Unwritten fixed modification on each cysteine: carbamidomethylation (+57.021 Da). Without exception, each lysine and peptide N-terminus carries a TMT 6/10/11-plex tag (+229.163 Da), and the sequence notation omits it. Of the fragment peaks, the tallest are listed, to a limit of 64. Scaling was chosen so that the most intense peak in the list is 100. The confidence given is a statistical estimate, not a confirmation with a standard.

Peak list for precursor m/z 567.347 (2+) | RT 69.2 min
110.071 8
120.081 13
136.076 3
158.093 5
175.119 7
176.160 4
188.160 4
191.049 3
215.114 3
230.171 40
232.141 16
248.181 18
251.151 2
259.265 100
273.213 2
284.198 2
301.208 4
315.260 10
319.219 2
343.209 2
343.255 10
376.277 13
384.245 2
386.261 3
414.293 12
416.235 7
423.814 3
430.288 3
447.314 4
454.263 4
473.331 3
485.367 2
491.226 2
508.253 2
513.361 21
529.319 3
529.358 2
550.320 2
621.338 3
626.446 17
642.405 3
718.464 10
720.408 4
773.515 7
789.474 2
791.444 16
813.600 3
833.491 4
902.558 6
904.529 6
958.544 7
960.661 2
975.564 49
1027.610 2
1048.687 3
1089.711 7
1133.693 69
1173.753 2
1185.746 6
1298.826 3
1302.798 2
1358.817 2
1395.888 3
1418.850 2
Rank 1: IAVIFEGR
Posterior probability: 99%
Elemental formula: C50[13C]4H89N12[15N]O13
Bond coverage: 7 of 7
Protein: Guanosine import ATP-binding protein NupO (nupO, O05253)
Assigned peaks:
- imm(F), 120.081
- y1-17, 158.093
- y1, 175.119
- y2-17, 215.114
- tag ion, 230.171
- y2, 232.141
- int. AVI, 284.198
- a1, 315.260
- b1, 343.255
- b2, 414.293
- a3, 485.367
- y4-17, 491.226
- y4, 508.253
- b3, 513.361
- y5, 621.338
- b4, 626.446
- y6, 720.408
- b5, 773.515
- y7, 791.444
- b6, 902.558
- precursor, 1133.693

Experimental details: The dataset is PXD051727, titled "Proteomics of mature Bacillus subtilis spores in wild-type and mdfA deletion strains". The specimen is from Bacillus subtilis PY79. Spores lysed in 8 M urea, reduced with TCEP, alkylated with chloroacetamide, digested with LysC and trypsin, C18 desalted, TMT10plex labelled, high-pH reversed-phase fractionated into 8 fractions; nano-UPLC C18 with Orbitrap Fusion Lumos HCD data-dependent acquisition. Sample details: strain: PY79; material: mature spores; extract: high pH reversed-phase peptide fraction; fraction: 6. Peptides were produced with trypsin as the protease.